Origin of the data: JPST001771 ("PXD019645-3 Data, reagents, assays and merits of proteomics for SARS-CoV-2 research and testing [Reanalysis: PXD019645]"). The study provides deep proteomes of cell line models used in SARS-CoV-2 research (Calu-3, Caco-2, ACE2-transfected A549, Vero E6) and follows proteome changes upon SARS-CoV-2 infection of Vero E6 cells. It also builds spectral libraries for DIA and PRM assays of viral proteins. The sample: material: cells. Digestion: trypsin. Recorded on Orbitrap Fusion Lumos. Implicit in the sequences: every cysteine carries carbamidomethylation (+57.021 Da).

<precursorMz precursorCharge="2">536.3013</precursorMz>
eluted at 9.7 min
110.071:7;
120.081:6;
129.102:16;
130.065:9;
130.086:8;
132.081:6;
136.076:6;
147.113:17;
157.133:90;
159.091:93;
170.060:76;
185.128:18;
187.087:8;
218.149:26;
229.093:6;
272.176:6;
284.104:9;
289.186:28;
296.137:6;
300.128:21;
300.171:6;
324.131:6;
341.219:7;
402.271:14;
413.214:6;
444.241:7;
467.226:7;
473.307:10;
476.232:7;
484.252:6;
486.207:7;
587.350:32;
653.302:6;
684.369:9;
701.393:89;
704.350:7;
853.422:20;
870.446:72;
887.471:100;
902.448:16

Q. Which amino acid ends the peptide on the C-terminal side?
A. Lysine, K.

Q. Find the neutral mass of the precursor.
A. Taking the proton mass 1.00728 off the m/z and then multiplying by 2 gives 1070.588 Da.

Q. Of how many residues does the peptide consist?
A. 10 residues long.

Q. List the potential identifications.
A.
1) ALWNNALAAK [99%]

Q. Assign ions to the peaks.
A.
ion	m/z
y1	147.113
y2	218.149
y3	289.186
y4	402.271
y5	473.307
y6	587.350
y7	701.393
y8	887.471
y8 2+	444.241
b2	185.128
y1-H2O	129.102
y1-NH3	130.086
y7-NH3	684.369
y8-NH3	870.446
b6-NH3	653.302
a2	157.133
int(NN)	229.093
int(LW-CO)	272.176
int(NNA)	300.128
int(LW)	300.171
int(NNAL)	413.214
int(WNNA)	486.207
immonium W	159.091

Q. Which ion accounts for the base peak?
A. m/z 887.471: y8, the last 8 residues (WNNALAAK), charge 1+.

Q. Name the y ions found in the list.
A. y1, y2, y3, y4, y5, y6, y7 and y8.